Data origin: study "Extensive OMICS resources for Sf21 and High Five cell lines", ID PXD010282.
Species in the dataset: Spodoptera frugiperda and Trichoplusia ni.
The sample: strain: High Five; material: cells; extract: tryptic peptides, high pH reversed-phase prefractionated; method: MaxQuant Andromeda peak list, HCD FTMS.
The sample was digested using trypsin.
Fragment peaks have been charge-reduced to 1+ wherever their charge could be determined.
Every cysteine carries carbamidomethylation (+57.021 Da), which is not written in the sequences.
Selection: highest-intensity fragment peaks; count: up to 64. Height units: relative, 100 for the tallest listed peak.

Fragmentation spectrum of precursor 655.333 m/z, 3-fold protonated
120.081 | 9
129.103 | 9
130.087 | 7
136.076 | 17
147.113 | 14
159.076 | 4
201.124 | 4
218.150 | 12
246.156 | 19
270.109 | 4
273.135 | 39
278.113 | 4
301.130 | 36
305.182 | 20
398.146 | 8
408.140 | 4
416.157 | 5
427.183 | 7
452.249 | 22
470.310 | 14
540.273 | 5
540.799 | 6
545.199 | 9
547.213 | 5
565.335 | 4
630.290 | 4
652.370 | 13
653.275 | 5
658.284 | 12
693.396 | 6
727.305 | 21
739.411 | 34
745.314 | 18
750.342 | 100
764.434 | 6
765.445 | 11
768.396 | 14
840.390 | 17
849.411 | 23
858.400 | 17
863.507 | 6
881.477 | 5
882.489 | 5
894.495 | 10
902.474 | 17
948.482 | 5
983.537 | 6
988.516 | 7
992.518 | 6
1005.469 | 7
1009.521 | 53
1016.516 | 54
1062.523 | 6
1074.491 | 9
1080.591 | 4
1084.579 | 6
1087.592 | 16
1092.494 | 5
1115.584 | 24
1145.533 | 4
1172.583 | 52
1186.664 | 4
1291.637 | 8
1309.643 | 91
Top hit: RVLTPGDYNVVPYEDAR (fairly high, 90%)
Chemical formula: C87H134N24O28
Calculated monoisotopic mass: 1962.9799 Da
Bonds covered: 7 of 16
Protein: 70 kDa peptidyl-prolyl isomerase-like (LOC113504947, A0A7E5WRK4)
Residues: 18-34
Order not fixed by the main ion series: R1-T4, P5-D7, P12-D15, A16-R17
Assigned peaks: {"120.081": "b2-17(2+)", "136.076": "Y immonium", "246.156": "y2", "270.109": "internal-PGD", "408.140": "internal-YED", "470.310": "b4", "547.213": "internal-PGDYN", "739.411": "b7", "750.342": "y6", "849.411": "y7", "902.474": "b8", "948.482": "y8", "988.516": "a9", "1016.516": "b9", "1062.523": "y9", "1087.592": "a10", "1115.584": "b10"}